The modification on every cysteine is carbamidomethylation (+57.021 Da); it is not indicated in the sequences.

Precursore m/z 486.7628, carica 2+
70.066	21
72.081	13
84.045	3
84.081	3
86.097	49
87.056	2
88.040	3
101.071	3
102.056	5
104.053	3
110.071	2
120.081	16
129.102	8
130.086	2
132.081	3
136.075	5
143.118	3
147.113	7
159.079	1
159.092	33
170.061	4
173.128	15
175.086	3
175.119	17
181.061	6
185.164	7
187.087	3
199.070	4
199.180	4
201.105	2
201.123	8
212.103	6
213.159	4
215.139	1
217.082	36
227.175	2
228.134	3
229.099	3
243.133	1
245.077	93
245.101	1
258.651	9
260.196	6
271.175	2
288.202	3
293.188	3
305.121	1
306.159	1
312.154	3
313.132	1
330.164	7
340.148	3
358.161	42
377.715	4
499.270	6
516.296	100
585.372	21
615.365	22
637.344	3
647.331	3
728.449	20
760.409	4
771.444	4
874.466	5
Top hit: DELVPMLR
Match confidence: near certain
Other candidates: none in contention
Elemental formula: C42H73N11O13S; Calculated monoisotopic mass: 971.5110 Da; Explained intensity: 70%; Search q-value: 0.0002; From protein: ADP-ribosylation factor-like protein 1 (PSYICH_LOCUS6089, A0A9P0CS04); Protein positions: 104-111
Marked peaks: y1 (175.119), y2 (288.202), y4 (516.296), y4 2+ (258.651), y5 (615.365), y6 (728.449), b2 (245.077), b3 (358.161), y2-NH3 (271.175), y4-NH3 (499.270), b3-H2O (340.148), a1 (88.040), a2 (217.082), a3 (330.164), internal-LV-CO (185.164), internal-PM-CO (201.105), internal-LV (213.159), internal-EL-CO (215.139), internal-PM (229.099), internal-EL (243.133), imm. P (70.066), imm. V (72.081), imm. E-H2O (84.045), imm. L/I (86.097), imm. E (102.056), imm. M (104.053)

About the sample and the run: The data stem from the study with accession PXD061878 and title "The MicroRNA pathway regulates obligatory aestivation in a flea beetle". Source organism: Psylliodes chrysocephalus. Sample details: material: whole body, adult females (pool of 4). The protease here was trypsin. Acquisition: HCD on Q Exactive.